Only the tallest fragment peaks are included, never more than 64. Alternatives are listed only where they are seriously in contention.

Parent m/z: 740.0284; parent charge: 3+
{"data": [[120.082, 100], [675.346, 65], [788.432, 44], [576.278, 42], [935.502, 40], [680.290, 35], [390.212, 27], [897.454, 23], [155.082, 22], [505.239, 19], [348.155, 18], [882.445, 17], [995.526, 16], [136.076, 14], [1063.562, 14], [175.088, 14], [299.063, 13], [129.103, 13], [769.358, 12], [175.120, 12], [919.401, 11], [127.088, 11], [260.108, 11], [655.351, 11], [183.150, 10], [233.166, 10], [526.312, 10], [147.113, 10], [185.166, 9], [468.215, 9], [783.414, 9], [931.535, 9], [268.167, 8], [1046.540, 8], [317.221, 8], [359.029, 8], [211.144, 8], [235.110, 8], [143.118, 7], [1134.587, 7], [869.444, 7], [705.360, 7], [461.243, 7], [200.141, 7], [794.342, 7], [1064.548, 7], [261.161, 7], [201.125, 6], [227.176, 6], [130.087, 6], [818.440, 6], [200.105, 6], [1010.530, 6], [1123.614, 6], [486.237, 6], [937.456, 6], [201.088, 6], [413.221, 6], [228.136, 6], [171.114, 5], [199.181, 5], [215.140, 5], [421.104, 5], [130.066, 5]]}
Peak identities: y1+ at 175.120 | y3+ at 390.212 | y4+ at 505.239 | y5+ at 576.278 | y6+ at 675.346 | y7+ at 788.432 | y8+ at 935.502 | y9+ at 1063.562 | y10+ at 1134.587 | b2+ at 260.108 | y9-NH3+ at 1046.540 | b9-H2O+ at 919.401 | int(LG-CO) at 143.118 | int(LG) at 171.114 | int(AQ) at 200.105 | int(FI-CO) at 233.166 | int(SF) at 235.110 | int(FI) at 261.161 | F immonium at 120.082
First choice: VC(cam)SFADLGSFAQFIVADQSR (confidence 0.99)
Mods: carbamidomethylation on C2 | Formula: C98H148N26O31S | Calculated mass: 2217.0525 Da | Precursor error: +4.9 ppm | Explained intensity: 50% | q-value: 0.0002 | Neutral mass: 2217.063 Da | Residues the ladder does not order: V1-C2, S3-F10, Q18-S19

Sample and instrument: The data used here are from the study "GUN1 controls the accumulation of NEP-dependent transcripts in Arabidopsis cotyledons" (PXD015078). Biological source: Arabidopsis thaliana. Recorded for this sample: strain: Col-0; genotype: wild type; material: seedlings (cotyledons); treatment: lincomycin; time: 6 days after sowing; extract: soluble protein fraction. The proteins underwent trypsin digestion. The experiment used Q Exactive as its mass spectrometer.